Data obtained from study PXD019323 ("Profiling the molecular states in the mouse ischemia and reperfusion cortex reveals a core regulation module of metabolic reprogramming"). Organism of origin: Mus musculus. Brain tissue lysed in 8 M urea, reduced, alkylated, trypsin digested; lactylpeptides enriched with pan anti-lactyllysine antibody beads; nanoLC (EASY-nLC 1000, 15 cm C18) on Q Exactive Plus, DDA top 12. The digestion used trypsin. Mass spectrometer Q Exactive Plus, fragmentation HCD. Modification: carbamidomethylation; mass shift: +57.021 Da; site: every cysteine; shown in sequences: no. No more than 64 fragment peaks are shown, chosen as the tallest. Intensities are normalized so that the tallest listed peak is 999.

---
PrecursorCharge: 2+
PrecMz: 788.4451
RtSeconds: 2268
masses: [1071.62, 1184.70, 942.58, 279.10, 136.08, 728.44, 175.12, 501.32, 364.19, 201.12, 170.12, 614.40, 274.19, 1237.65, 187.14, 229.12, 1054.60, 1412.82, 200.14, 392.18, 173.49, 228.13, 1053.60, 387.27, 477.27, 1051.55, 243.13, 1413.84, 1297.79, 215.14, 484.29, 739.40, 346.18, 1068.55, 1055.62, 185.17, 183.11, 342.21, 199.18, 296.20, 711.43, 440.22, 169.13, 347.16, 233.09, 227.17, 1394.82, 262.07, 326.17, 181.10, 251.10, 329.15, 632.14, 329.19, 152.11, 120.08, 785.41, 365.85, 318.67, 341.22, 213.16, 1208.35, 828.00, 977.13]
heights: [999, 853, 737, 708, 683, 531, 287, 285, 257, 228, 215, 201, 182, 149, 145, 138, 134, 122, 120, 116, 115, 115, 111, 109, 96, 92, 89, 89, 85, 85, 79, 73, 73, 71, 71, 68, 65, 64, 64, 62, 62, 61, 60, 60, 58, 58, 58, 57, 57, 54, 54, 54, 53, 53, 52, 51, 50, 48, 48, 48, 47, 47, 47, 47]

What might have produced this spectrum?
YDLLEK[hydroxyisobutyryl]NINIVR
Chance of being right: 0.90
Runners-up: -

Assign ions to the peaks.
136.08 is immonium Y; 175.12 is y1; 199.18 is int LL-CO; 200.14 is int NI-CO; 201.12 is int DL-CO; 215.14 is int LE-CO; 227.17 is int LL; 228.13 is int NI; 229.12 is int DL; 243.13 is int LE; 251.10 is a2; 274.19 is y2; 279.10 is b2; 341.22 is int INI; 342.21 is int DLL; 364.19 is a3; 387.27 is y3; 392.18 is b3; 484.29 is y4-NH3; 501.32 is y4; 614.40 is y5; 728.44 is y6; 942.58 is y7; 1053.60 is y8-H2O; 1054.60 is y8-NH3; 1071.62 is y8; 1184.70 is y9; 1297.79 is y10; 1394.82 is y11-H2O; 1412.82 is y11

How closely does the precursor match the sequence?
Compared with the calculated m/z (788.4407), the error amounts to +5.6 ppm.

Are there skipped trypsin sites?
No, none.

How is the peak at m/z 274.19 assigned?
The ion at m/z 274.19 is y2, corresponding to the last 2 residues (VR), charge 1+.